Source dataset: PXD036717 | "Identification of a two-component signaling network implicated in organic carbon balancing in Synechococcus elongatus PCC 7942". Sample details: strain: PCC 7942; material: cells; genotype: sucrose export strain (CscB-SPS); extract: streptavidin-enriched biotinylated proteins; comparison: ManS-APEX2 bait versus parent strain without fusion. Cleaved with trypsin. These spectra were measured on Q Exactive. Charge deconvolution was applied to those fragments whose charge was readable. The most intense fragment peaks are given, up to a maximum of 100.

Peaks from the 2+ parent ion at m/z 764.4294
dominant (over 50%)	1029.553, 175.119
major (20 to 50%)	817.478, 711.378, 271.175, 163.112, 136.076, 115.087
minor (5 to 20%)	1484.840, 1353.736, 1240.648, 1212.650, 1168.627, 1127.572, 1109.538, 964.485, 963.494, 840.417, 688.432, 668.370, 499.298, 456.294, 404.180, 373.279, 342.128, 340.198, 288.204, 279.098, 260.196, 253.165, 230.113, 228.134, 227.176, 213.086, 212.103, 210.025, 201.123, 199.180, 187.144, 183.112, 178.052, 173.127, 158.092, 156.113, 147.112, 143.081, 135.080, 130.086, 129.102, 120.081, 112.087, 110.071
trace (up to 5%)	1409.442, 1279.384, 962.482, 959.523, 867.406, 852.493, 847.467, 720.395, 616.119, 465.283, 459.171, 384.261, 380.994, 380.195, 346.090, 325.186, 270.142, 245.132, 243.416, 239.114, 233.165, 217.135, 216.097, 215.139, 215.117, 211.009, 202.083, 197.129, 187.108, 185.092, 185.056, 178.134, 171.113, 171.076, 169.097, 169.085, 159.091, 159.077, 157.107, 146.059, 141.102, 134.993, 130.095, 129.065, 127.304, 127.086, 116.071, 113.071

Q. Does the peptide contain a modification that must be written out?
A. Yes. To be listed: carbamylation on the N-terminus.

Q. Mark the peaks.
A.
175.12 → y1+ +R
288.20 → y2+ +I
688.43 → y6+
817.48 → y7+ +E
1029.55 → y9+ +PD
143.08 → b1+ +[Carbamyl]-V
230.11 → b2+ +S
499.30 → b4+ +IR
711.38 → b6+ +PD
840.42 → b7+ +E
1127.57 → b10+ +ISS
1240.65 → b11+ +I
1353.74 → b12+ +I
157.11 → y1-H2O+
158.09 → y1-NH3+
271.18 → y2-NH3+
384.26 → y3-NH3+
1168.63 → y10-NH3+
212.10 → b2-H2O+
325.19 → b3-H2O+
668.37 → b12-H2O++
115.09 → a1+
1212.65 → a11+
173.13 → int. SI-CO
183.11 → int. SI-H2O
185.09 → int. PD-CO
199.18 → int. II-CO
201.12 → int. SI
213.09 → int. PD
227.18 → int. II
342.13 → int. PDE
112.09 → immonium R-NH3

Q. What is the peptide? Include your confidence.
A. [Carbamyl]-VSIRPDEISSIIR, 0.85

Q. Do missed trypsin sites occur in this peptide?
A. None were missed.

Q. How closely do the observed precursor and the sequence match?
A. Error in ppm: +1.7 (calculated m/z 764.4281).

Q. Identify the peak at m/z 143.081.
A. m/z 143.081 is due to b1+, that is, the first residue (V), charge 1+.

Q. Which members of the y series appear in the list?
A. y1, y2, y6, y7 and y9.